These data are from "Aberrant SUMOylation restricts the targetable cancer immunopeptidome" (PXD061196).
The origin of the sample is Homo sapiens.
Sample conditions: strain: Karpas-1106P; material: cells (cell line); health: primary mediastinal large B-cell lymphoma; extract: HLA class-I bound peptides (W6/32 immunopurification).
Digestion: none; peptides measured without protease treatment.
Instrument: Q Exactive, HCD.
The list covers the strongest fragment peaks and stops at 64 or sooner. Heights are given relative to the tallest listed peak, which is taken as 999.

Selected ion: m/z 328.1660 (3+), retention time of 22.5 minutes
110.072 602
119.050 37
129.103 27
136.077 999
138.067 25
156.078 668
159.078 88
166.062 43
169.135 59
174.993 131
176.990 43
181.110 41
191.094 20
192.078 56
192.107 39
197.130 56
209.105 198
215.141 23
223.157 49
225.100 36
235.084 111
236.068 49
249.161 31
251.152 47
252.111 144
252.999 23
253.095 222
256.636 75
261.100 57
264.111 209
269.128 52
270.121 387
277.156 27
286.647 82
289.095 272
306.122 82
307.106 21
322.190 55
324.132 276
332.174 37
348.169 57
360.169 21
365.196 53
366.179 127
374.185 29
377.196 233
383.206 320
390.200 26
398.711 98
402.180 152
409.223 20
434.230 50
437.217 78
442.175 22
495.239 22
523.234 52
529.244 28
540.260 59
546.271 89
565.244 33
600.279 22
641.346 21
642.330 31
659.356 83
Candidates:
  DAHIYLNH | 99%
Modified residues: none | Formula: C44H63N13O13 | Calculated monoisotopic mass: 981.4668 Da | Backbone bonds with an ion: 7 of 7 | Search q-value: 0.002 | From protein: Thymidylate synthase (TYMS, P04818) | Organism: Homo sapiens | Observed mass: 981.476 Da
Peak assignments:
110.072 602 immonium H
119.050 37 ?
129.103 27 ?
136.077 999 immonium Y
138.067 25 y1-H2O
156.078 668 y1
159.078 88 a2
166.062 43 ?
169.135 59 ?
174.993 131 ?
176.990 43 ?
181.110 41 int(AH-CO)
191.094 20 ?
192.078 56 ?
192.107 39 y3^2+
197.130 56 ?
209.105 198 int(AH)
215.141 23 ?
223.157 49 int(HI-CO)
225.100 36 ?
235.084 111 ?
236.068 49 ?
249.161 31 int(IY-CO)
251.152 47 int(HI)
252.111 144 y2-H2O
252.999 23 ?
253.095 222 y2-NH3
256.636 75 ?
261.100 57 ?
264.111 209 ?
269.128 52 ?
270.121 387 y2
277.156 27 int(IY)
286.647 82 ?
289.095 272 ?
306.122 82 b3-H2O
307.106 21 ?
322.190 55 int(AHI)
324.132 276 b3
332.174 37 ?
348.169 57 ?
360.169 21 ?
365.196 53 y3-H2O
366.179 127 y3-NH3
374.185 29 ?
377.196 233 ?
383.206 320 y3
390.200 26 y6-NH3^2+
398.711 98 y6^2+
402.180 152 ?
409.223 20 a4
434.230 50 y7^2+
437.217 78 b4
442.175 22 ?
495.239 22 ?
523.234 52 ?
529.244 28 y4-NH3
540.260 59 ?
546.271 89 y4
565.244 33 ?
600.279 22 b5
641.346 21 ?
642.330 31 y5-NH3
659.356 83 y5